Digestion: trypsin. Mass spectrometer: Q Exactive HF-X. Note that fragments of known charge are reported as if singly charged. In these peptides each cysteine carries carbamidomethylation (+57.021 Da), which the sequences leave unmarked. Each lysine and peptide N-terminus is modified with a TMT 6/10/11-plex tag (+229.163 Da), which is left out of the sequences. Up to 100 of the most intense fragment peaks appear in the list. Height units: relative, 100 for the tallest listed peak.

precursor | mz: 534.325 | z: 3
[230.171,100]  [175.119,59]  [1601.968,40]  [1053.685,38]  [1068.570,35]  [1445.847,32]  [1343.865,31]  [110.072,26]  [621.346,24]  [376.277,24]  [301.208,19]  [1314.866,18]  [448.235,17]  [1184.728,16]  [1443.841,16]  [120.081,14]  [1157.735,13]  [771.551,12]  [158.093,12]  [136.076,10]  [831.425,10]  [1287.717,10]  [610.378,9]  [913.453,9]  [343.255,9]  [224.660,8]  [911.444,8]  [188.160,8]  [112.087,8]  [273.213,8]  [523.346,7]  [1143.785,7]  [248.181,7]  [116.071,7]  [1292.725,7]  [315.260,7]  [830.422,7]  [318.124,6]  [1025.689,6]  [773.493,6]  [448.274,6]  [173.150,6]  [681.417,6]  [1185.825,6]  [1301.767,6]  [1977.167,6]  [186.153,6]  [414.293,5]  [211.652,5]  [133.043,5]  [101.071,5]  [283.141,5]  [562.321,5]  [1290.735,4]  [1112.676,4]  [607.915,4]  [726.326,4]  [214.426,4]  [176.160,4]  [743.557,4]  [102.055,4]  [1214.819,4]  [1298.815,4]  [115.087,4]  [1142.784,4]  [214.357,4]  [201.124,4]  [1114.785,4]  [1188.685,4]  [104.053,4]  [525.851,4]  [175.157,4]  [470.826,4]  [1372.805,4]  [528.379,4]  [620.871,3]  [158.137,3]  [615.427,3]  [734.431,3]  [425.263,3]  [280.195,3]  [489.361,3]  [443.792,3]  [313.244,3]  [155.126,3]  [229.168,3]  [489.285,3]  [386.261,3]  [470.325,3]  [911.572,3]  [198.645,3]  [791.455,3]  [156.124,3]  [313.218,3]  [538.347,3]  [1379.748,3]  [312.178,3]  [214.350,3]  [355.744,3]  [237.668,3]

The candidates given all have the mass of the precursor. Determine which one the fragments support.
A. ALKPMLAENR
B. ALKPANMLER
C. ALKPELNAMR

ALKPANMLER (B).

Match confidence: 99%
Peak identities: Imm-E = 102.055, Imm-M = 104.053, Imm-R-NH3 = 112.087, y1-NH3 = 158.093, y1 = 175.119, cleaved tag = 230.171, a1 = 273.213, b1 = 301.208, b2 = 414.293, b5++ = 470.325, a3 = 743.557, b3 = 771.551, y7 = 830.422, a6 = 1025.689, b6 = 1053.685, b7 = 1184.728